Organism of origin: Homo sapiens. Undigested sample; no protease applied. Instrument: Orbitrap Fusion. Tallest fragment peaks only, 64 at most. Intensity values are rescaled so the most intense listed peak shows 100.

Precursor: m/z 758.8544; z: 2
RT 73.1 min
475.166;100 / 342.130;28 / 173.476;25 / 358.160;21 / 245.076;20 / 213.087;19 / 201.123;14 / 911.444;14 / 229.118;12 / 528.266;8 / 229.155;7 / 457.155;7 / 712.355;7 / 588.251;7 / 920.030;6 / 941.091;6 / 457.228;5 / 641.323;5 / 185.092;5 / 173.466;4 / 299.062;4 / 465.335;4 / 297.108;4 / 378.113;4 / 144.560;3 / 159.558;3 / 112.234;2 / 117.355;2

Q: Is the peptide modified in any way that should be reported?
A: Nope.

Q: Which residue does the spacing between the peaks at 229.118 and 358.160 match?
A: Measured gap 129.042 versus residue mass 129.043: a match to glutamate (E).

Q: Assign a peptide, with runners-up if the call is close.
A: {"DLEVAQTTALPDED": "very strong"}

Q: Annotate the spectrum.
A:
internal PD-CO	185.092
a(2)	201.123
internal PD	213.087
b(2)	229.118
y(2)-H2O	245.076
internal PDE	342.130
b(3)	358.160
y(3)	378.113
y(4)-H2O	457.155
b(4)	457.228
y(4)	475.166
b(5)	528.266
y(5)	588.251
b(9)-H2O	911.444